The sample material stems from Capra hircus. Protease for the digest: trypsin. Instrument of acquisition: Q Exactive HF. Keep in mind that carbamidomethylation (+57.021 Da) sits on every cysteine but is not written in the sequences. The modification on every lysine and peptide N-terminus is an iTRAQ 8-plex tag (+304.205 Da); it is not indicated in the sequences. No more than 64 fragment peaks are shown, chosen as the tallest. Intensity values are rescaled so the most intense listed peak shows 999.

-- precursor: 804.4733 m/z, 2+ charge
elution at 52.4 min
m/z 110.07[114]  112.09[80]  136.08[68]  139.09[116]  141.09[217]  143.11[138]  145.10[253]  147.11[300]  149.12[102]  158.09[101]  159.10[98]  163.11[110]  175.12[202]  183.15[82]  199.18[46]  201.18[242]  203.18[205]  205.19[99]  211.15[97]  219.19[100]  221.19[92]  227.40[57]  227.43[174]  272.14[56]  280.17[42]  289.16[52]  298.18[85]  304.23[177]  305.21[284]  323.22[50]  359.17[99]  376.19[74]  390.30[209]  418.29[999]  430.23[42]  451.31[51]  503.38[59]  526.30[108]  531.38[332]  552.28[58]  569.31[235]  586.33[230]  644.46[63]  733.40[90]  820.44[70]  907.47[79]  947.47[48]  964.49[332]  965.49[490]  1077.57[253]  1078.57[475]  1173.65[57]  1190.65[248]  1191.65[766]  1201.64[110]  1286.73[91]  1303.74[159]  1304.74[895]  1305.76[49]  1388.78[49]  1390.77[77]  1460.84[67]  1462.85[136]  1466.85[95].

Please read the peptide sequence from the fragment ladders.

Precursor: m/z 804.4733; charge: 2+; neutral mass: 1606.932 Da.

In the y series, reading runs from the C-terminus and begins at water plus a proton (19.018):
y1 175.12: +156.10 = R
y 289.16: +114.04 = a mass that would fit N, or G + G
y 376.19: +87.03 = S
y 586.33: +210.14 = possibly L/I + P
y 733.40: +147.07 = F
y 820.44: +87.04 = S
y 907.47: +87.03 = S
y 964.49: +57.02 = G
y 1077.57: +113.08 = L/I
y 1190.65: +113.08 = L/I
Remaining mass between the last y ion and MH+: 417.29 = L/I with the terminal +304.21

Starting from a proton (1.007), the b series reads from the N-terminus:
b1 418.29: +417.28 = L/I with the terminal +304.21
b2 531.38: +113.09 = L/I
b3 644.46: +113.08 = L/I

What the steps support is LLLGSSF{210.14}S{114.04}R; they leave the rest open. L stands for leucine or isoleucine, which have the same mass.

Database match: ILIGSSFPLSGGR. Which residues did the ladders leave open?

210.14 Da is PL, whose residues add up to 210.137.
114.04 Da is GG, whose residues add up to 114.043.
Its calculated mass is 1606.935 Da, and the precursor gives 1606.932.

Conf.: near certain, 99%
Fragment assignments:
* 112.09 = imm(R-NH3)
* 158.09 = y(1)-NH3+
* 175.12 = y(1)+
* 272.14 = y(3)-NH3+
* 280.17 = internal-PLS-H2O
* 289.16 = y(3)+
* 298.18 = internal-PLS
* 359.17 = y(4)-NH3+
* 376.19 = y(4)+
* 390.30 = a(1)+
* 418.29 = b(1)+
* 503.38 = a(2)+
* 531.38 = b(2)+
* 569.31 = y(6)-NH3+
* 586.33 = y(6)+
* 644.46 = b(3)+
* 733.40 = y(7)+
* 820.44 = y(8)+
* 907.47 = y(9)+
* 947.47 = y(10)-NH3+
* 964.49 = y(10)+
* 1077.57 = y(11)+
* 1190.65 = y(12)+